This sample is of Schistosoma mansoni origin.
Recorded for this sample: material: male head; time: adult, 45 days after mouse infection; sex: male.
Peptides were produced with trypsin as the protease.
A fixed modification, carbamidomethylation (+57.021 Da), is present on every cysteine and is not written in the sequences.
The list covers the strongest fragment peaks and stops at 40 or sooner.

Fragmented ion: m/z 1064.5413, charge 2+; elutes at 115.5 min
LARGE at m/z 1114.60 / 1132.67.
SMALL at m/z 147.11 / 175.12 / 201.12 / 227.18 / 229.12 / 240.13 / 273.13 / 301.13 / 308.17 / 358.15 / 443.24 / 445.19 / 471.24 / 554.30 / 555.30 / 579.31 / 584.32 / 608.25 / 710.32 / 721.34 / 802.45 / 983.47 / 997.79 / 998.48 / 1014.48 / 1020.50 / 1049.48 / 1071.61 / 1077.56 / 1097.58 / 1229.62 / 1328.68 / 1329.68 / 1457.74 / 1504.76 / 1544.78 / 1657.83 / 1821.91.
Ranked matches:
1) IGHYISEVDPQSPAFAAGLR (confidence 90%)
Modified residues: none; Precursor error: -3.2 ppm; From protein: Putative pdz domain containing protein (G4VC85); Residues: 32-51; Organism: Schistosoma mansoni; Neutral mass: 2127.068 Da; Order not fixed by the main ion series: I1-H3, P10-S12, P13-L19
Peak assignments: 175.12 -> y1 | 201.12 -> internal-IS | 229.12 -> internal-EV | 273.13 -> internal-HY-CO | 301.13 -> internal-HY | 308.17 -> b3 | 358.15 -> internal-GHY | 443.24 -> a4 | 471.24 -> b4 | 584.32 -> b5 | 802.45 -> y8 | 1014.48 -> b9 | 1097.58 -> y11-NH3 | 1114.60 -> y11 | 1229.62 -> y12 | 1328.68 -> y13 | 1329.68 -> y13 13C | 1457.74 -> y14 | 1544.78 -> y15 | 1657.83 -> y16